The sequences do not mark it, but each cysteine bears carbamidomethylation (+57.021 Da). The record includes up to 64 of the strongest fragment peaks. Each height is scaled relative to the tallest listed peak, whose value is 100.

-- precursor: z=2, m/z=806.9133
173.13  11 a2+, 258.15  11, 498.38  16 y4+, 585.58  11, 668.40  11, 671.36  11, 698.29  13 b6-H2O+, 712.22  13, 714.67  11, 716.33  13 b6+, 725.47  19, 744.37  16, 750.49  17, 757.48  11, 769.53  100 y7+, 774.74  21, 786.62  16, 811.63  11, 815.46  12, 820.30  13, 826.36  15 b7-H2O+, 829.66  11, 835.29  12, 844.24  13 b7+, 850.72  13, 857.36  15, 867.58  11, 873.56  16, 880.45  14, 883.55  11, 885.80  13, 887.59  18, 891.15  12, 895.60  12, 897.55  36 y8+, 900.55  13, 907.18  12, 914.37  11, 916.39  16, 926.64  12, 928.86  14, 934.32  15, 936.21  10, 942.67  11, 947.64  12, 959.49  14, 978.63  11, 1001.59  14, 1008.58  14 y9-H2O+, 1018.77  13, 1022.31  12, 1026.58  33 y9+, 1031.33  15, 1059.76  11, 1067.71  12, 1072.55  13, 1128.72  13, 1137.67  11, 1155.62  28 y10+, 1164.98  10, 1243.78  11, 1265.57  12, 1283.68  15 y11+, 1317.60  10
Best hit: SLEQEEQPSSPLIR
Chance of being right: 99%
Mods: none | Theoretical neutral mass: 1611.8104 Da | Precursor mass error: +1.0 ppm | Intensity explained: 31% | Backbone bonds with an ion: 6 of 13 | Protein match: Sterile alpha motif domain-containing protein 14 isoform X1 (SAMD14, A0A6J0TN87) | Protein's organism: Pogona vitticeps | Order not shown by the fragments: S1-E3, P8-S10, P11-R14

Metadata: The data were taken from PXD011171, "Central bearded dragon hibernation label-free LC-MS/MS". Material from Pogona vitticeps was analysed. The enzyme used for digestion was trypsin. Measured on Orbitrap Fusion Lumos. Fragment masses are of low resolution, good to about 0.5 m/z.